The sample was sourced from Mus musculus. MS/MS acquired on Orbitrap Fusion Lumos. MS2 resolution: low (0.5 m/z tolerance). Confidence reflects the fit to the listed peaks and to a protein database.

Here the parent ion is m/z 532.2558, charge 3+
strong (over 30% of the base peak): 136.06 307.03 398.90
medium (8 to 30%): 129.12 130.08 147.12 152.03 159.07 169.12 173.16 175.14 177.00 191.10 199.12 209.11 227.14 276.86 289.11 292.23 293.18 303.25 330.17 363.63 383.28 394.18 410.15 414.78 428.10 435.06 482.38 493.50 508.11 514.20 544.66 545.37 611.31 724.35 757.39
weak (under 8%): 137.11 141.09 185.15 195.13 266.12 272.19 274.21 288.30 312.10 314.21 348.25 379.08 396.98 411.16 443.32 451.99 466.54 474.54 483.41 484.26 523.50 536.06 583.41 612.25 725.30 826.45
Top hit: unassigned